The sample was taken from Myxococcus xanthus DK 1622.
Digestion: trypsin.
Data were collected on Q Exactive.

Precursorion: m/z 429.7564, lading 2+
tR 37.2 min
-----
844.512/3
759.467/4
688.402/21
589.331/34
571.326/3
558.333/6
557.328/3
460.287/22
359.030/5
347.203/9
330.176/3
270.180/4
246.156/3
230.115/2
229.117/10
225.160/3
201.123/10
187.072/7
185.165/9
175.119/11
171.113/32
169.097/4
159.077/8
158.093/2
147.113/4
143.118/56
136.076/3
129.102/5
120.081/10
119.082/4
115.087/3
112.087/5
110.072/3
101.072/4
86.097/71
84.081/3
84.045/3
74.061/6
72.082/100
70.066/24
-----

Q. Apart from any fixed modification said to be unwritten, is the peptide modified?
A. No, nothing to report.

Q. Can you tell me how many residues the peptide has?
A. Peptide length = 8 residues.

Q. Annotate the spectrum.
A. 175.12 = y1, 246.16 = y2, 347.20 = y3, 460.29 = y4, 589.33 = y5, 688.40 = y6, 171.11 = b2, 270.18 = b3, 158.09 = y1-NH3, 330.18 = y3-NH3, 571.33 = y5-H2O, 143.12 = a2, 201.12 = int(VE-CO), 229.12 = int(VE), 72.08 = imm(V), 74.06 = imm(T), 84.05 = imm(E-H2O), 86.10 = imm(L/I), 112.09 = imm(R-NH3)

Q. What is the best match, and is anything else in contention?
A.
  GLVEITAR (prob. 0.99)

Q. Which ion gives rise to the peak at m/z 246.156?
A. mz=246.156; ion=y2; description=the last 2 residues (AR), charge 1+

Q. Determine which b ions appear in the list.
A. b2 and b3.

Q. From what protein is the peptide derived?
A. Alpha-2-macroglobulin (MXAN_2417, Q1D9N6), residues 495 to 502.

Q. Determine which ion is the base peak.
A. The peak at m/z 72.082 belongs to imm(V), i.e. the immonium ion of valine.